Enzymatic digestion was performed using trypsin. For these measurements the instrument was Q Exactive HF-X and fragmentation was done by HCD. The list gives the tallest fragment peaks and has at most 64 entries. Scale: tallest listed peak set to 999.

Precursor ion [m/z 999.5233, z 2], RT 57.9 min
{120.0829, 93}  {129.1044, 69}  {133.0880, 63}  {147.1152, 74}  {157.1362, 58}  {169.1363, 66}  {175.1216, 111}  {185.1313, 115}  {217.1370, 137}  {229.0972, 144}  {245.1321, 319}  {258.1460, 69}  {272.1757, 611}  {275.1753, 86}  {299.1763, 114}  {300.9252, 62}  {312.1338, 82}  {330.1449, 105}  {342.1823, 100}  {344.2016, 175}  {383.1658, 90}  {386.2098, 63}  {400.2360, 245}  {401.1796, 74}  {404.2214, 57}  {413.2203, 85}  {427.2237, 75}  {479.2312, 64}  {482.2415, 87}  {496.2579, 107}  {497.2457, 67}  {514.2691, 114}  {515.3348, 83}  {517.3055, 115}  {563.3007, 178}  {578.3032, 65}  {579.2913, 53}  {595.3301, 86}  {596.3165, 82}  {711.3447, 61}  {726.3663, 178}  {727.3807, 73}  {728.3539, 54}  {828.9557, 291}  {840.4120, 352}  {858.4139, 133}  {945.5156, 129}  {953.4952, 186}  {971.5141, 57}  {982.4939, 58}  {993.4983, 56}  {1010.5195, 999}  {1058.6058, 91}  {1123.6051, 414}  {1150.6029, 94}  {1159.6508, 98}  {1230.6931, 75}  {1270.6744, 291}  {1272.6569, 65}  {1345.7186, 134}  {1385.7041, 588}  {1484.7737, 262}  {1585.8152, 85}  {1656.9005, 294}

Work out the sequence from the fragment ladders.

The neutral mass calculated from the precursor m/z 999.5233 and charge 2+ is 1997.032 Da.

The y series is read from the C-terminus and starts from water plus a proton (19.018):
y1 175.1216: +156.1038 = R
y2 272.1757: +97.0541 = P
y3 400.2360: +128.0603 = Q
y4 563.3007: +163.0647 = Y
y5 726.3663: +163.0656 = Y
y6 840.4120: +114.0457 = N
y7 953.4952: +113.0832 = L/I
y8 1010.5195: +57.0243 = G
y9 1123.6051: +113.0856 = L/I
y10 1270.6744: +147.0693 = F
y11 1385.7041: +115.0297 = D
y12 1484.7737: +99.0696 = V
y13 1585.8152: +101.0415 = T
Step from the final y ion to the whole peptide (MH+): 412.22 = a gap that this step does not resolve

Series: b; read from: N-terminus; start: a proton (1.007):
b2 185.1313: +184.1240 = a gap (could be A + L/I, in either order)
b3 299.1763: +114.0450 = N
b4 413.2203: +114.0440 = N
b5 514.2691: +101.0488 = T

What the steps support is (184.1240 Da)NNTVDFLGLNYYQPR; they leave the rest open. Each L may be isoleucine.

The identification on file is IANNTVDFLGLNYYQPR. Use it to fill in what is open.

184.1240: IA, 184.121 by calculation
Total: 1997.001 Da calculated, 1997.032 Da from the precursor.

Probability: 99%
Labelled peaks: 120.0829 is immonium F, 157.1362 is a2, 175.1216 is y1, 185.1313 is b2, 229.0972 is NN internal, 272.1757 is y2, 299.1763 is b3, 312.1338 is NNT-H2O internal, 330.1449 is NNT internal, 400.2360 is y3, 413.2203 is b4, 496.2579 is b5-H2O, 497.2457 is y8-NH3²⁺, 514.2691 is b5, 563.3007 is y4, 595.3301 is b6-H2O, 596.3165 is b6-NH3, 711.3447 is b7-NH3, 726.3663 is y5, 840.4120 is y6, 858.4139 is b8-NH3, 953.4952 is y7, 993.4983 is y8-NH3, 1010.5195 is y8, 1123.6051 is y9, 1270.6744 is y10, 1385.7041 is y11, 1484.7737 is y12, 1585.8152 is y13